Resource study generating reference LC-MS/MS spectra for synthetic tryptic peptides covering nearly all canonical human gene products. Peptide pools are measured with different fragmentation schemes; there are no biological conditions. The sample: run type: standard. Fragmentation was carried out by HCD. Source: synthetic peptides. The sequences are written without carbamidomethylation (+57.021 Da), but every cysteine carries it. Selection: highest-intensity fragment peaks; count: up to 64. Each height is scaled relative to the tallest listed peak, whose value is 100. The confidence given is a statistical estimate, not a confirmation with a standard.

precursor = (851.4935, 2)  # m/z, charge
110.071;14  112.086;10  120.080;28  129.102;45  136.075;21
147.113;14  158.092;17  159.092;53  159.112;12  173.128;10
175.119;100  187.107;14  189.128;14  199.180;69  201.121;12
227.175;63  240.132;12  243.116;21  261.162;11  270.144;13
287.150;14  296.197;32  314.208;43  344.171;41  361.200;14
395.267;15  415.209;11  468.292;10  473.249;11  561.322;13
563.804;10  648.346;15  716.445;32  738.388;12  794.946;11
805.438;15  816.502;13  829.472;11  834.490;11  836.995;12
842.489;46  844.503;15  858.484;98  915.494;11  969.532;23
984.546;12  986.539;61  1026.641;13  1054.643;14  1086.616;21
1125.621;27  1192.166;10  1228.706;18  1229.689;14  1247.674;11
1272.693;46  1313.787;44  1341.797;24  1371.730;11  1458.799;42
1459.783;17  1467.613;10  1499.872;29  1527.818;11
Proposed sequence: LLSVFRQPLSSLWR (99%)
Formula: C80H128N22O19
Monoisotopic mass: 1700.9726 Da
Mass error: -0.1 ppm
Share of listed intensity explained: 67%
Bond coverage: 10 of 13
Precursor neutral mass: 1700.972 Da
Fragment matches: 112.09 (R-NH3 immonium); 120.08 (F immonium); 158.09 (y1-NH3); 159.09 (W immonium); 159.11 (int. SV-CO); 175.12 (y1); 187.11 (int. SV); 199.18 (a2); 227.18 (b2); 296.20 (b3-H2O); 314.21 (b3); 344.17 (y2-NH3); 361.20 (y2); 395.27 (b4-H2O); 561.32 (y4); 648.35 (y5); 716.45 (b6); 794.95 (y13++); 842.49 (precursor-H2O++); 844.50 (b7); 858.48 (y7); 986.54 (y8); 1026.64 (a9); 1054.64 (b9); 1125.62 (y9-NH3); 1228.71 (b11); 1272.69 (y10-NH3); 1313.79 (a12); 1341.80 (b12); 1458.80 (y12-NH3)